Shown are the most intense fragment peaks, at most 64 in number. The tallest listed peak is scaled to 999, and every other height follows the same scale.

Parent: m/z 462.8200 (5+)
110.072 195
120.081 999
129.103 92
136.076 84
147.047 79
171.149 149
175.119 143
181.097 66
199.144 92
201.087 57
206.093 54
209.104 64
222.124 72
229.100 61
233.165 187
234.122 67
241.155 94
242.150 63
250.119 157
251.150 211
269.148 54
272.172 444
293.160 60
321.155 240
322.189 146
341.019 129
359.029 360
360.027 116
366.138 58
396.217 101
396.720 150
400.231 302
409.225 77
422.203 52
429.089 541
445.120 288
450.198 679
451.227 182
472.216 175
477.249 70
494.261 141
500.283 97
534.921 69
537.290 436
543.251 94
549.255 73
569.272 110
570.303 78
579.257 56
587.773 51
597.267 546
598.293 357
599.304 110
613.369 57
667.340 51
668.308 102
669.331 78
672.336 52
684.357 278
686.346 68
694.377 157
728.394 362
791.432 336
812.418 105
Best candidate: [Carbamyl]-LHAEFAAERDWEQFHQPR (0.90)
PTMs: carbamylation on the N-terminus | Formula: C103H144N32O30 | Monoisotopic mass: 2309.0726 Da | Matched intensity: 31% | Order not shown by the fragments: L1-F5, A6-E12
Peak annotations:
* 175.119 = y1
* 272.172 = y2
* 400.231 = y3
* 537.290 = y4
* 269.148 = y4++
* 684.357 = y5
* 812.418 = y6
* 321.155 = b5++
* 129.103 = a1
* 472.216 = int AERD
* 110.072 = immonium H
* 120.081 = immonium F

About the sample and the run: This one is from Homo sapiens. Proteins were proteolysed with trypsin. MS2 fragmentation method: HCD.